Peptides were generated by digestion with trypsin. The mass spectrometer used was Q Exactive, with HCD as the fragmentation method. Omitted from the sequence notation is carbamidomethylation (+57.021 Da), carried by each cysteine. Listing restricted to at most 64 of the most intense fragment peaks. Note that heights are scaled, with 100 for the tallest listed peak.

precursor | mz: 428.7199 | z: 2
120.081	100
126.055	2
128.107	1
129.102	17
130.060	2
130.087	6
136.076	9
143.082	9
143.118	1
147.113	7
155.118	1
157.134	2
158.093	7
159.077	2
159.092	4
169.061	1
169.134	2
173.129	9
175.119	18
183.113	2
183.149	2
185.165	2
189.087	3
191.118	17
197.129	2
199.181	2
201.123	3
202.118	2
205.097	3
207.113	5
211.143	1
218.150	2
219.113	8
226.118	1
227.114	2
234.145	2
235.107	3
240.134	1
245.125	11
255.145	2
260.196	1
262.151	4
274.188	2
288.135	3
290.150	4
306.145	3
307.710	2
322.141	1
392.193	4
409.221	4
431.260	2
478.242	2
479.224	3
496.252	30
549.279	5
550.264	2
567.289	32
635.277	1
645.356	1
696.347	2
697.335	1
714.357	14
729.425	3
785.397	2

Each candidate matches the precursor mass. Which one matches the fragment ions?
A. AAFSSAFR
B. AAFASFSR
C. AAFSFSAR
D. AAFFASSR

B = AAFASFSR. Per candidate, the matched b and y ions number 6 for A, 9 for B, 6 for C and 7 for D.

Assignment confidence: secure
Annotation: {"imm(F)": 120.081, "y5": 567.289, "y4": 496.252, "y1": 175.119, "int(AF-CO)": 191.118, "y6": 714.357, "y2-NH3": 245.125, "b2": 143.082, "int(AF)": 219.113, "y1-NH3": 158.093, "int(SF-CO)": 207.113, "y5-H2O": 549.279, "y3": 409.221, "y3-NH3": 392.193, "y2": 262.151, "b3": 290.150, "int(SF)": 235.107, "int(FAS-H2O)": 288.135, "int(FAS)": 306.145, "y4-NH3": 479.224, "y7": 785.397, "y4-H2O": 478.242, "int(AS)": 159.077, "y6-H2O": 696.347, "y5-NH3": 550.264, "y6-NH3": 697.335, "int(SFS)": 322.141}